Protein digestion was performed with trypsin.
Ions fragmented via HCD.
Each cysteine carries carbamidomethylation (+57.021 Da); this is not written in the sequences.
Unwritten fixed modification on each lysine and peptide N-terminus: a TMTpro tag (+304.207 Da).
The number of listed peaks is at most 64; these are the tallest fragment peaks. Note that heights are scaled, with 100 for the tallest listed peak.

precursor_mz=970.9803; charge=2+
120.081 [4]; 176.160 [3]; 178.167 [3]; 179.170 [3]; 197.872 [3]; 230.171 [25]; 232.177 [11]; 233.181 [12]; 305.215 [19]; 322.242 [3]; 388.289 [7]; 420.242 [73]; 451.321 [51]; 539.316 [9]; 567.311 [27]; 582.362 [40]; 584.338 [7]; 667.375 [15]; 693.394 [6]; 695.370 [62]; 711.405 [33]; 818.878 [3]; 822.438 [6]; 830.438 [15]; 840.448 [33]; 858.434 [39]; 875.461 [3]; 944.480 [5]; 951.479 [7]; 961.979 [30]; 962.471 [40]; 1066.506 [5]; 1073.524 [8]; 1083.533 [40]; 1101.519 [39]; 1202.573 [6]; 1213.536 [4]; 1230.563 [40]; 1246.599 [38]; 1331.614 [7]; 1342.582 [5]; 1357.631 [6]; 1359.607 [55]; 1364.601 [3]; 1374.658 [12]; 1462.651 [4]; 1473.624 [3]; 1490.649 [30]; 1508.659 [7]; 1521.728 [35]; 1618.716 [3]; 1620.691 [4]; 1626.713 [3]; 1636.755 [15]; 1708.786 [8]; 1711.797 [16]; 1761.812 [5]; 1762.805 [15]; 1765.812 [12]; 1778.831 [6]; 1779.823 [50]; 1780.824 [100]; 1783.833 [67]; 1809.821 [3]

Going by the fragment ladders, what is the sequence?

Taking the precursor at m/z 970.9803 with its charge of 2+, we get a neutral mass of 1939.946 Da.

In the y series, reading runs from the C-terminus and begins at water plus a proton (19.018):
y1 451.321: +432.303 = K(+304.21)
y2 582.362: +131.041 = M
y3 711.405: +129.043 = E
y4 840.448: +129.043 = E
y6 1083.533: +243.085 = a gap that fits D + Q, or E + N, or G + W (order open)
y7 1246.599: +163.066 = Y
y8 1374.658: +128.059 = Q
y9 1521.728: +147.070 = F
From the end of the y ladder to the whole peptide (MH+): 419.23 = D with the terminal +304.21

For the b series, read from the N-terminus and start from a proton (1.007):
b1 420.242: +419.235 = D with the terminal +304.21
b2 567.311: +147.069 = F
b3 695.370: +128.059 = Q
b4 858.434: +163.064 = Y
b6 1101.519: +243.085 = a gap that fits D + Q, or E + N, or G + W (order open)
b7 1230.563: +129.044 = E
b8 1359.607: +129.044 = E
b9 1490.649: +131.042 = M
Gap between the last b ion and the whole peptide (MH+, less water): 432.29 = K(+304.21)

What the steps support is DFQY[gap 243.085]EEMK; they leave the rest open.

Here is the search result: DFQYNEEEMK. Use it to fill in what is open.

243.085 = NE (calculated 243.086)
The peptide's calculated mass is 1939.948 Da.

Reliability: 99%
Labelled peaks: 451.321 (y1), 582.362 (y2), 711.405 (y3), 840.448 (y4), 1083.533 (y6), 1246.599 (y7), 1374.658 (y8), 1521.728 (y9), 420.242 (b1), 567.311 (b2), 695.370 (b3), 858.434 (b4), 1101.519 (b6), 1230.563 (b7), 1359.607 (b8), 1490.649 (b9), 693.394 (y3-H2O), 822.438 (y4-H2O), 951.479 (y5-H2O), 1066.506 (y6-NH3), 1357.631 (y8-NH3), 1213.536 (b7-NH3), 1342.582 (b8-NH3), 1473.624 (b9-NH3), 539.316 (a2), 667.375 (a3), 830.438 (a4), 1073.524 (a6), 1202.573 (a7), 1331.614 (a8), 1462.651 (a9), 961.979 (prec-H2O(2+)), 962.471 (prec-NH3(2+)), 120.081 (imm. F), 305.215 (tag ion)